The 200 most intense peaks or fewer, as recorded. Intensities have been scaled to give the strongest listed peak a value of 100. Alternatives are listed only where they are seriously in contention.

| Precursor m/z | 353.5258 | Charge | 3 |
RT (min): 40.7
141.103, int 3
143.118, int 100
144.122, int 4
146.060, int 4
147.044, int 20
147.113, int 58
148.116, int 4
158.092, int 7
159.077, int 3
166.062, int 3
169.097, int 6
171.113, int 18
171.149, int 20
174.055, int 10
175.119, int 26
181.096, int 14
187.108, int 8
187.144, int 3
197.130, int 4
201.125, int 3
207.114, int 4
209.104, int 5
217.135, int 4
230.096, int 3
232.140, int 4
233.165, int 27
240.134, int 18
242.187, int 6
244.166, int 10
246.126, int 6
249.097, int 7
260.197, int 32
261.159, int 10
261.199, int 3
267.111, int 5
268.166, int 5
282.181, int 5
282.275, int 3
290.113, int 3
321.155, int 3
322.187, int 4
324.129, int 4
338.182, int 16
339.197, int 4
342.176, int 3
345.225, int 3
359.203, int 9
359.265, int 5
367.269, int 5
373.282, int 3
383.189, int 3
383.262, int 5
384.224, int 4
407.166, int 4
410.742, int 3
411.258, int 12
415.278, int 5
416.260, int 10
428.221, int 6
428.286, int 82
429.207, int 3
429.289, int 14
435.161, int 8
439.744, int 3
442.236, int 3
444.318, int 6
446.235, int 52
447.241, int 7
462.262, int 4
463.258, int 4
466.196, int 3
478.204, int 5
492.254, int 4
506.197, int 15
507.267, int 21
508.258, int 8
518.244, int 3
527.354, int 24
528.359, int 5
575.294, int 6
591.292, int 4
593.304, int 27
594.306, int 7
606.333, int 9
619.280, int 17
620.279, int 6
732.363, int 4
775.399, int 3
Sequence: YQGEHALLK 0.90
Modified residues: none
Chemical formula: C48H75N13O14
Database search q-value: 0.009
Precursor neutral mass: 1057.556 Da
Residues whose order the peaks leave open: Y1-Q2, G3-H5
Fragment matches:
y1: 147.113
y1+i: 148.116
y3^2: 187.144
y2-18: 242.187
y2: 260.197
y2+i: 261.199
a3: 321.155
y3: 373.282
y7^2: 384.224
y8-17^2: 439.744
y4: 444.318

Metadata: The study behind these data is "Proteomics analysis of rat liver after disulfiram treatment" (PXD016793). The material is from Rattus norvegicus. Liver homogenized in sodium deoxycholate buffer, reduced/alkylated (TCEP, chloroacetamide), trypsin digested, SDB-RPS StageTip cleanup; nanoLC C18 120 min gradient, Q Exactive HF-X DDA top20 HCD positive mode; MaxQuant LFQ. Recorded for this sample: strain: Sprague-Dawley; material: liver; treatment: none (standard diet alone); dose: 0 mg/kg body weight; medium: standard diet; time: 12 weeks. The proteins had been digested by trypsin. The data were collected using HCD fragmentation.